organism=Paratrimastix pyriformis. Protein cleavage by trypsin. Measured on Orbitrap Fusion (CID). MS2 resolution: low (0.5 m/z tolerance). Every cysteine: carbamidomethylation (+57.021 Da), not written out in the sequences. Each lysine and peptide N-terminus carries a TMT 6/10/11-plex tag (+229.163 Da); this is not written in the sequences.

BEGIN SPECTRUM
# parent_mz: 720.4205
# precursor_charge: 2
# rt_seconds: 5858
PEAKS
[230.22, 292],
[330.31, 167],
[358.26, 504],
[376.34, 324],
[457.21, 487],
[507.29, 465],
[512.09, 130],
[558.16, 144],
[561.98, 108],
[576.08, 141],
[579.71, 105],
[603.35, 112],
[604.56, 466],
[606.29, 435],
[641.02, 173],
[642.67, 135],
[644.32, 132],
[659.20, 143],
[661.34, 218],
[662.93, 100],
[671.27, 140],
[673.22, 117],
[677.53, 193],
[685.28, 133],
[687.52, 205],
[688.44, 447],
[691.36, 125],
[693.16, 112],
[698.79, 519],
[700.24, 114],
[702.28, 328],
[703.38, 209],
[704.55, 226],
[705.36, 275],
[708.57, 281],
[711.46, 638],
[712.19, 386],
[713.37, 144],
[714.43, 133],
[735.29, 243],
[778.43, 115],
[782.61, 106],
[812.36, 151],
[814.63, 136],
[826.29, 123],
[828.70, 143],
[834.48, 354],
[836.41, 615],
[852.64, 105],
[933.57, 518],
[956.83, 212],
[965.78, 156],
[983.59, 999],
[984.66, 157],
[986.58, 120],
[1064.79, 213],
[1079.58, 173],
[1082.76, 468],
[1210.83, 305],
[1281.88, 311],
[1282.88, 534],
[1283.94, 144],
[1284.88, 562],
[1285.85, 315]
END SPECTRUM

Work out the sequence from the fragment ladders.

The precursor ion at m/z 720.4205 carries charge 2+, so its neutral mass is 1438.826 Da.

The y series is read from the C-terminus and starts from water plus a proton (19.018):
y1 376.34: +357.32 = K(+229.16)
y2 507.29: +130.95 = M
y3 606.29: +99.00 = V
y4 735.29: +129.00 = E
y5 836.41: +101.12 = T
y6 983.59: +147.18 = F
y7 1082.76: +99.17 = V
Remainder from the last y ion to MH+: 357.07 = Q with the terminal +229.16

With a proton (1.007) as the starting point, the b ladder from the N-terminus reads:
b1 358.26: +357.25 = Q with the terminal +229.16
b2 457.21: +98.95 = V
b3 604.56: +147.35 = F
b4 705.36: +100.80 = T
b5 834.48: +129.12 = E
b6 933.57: +99.09 = V
The whole peptide (MH+ - H2O) lies 488.25 above the last b ion, matching a gap, perhaps K(+229.16) + M

It matches QVFTEVMK, which is 1438.826 Da by calculation.

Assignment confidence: 0.99
Fragment annotation:
330.31  a1
358.26  b1
376.34  y1
457.21  b2
507.29  y2
604.56  b3
606.29  y3
687.52  b4-H2O
705.36  b4
711.46  precursor-H2O++
735.29  y4
834.48  b5
836.41  y5
933.57  b6
983.59  y6
984.66  y6 isotope
1082.76  y7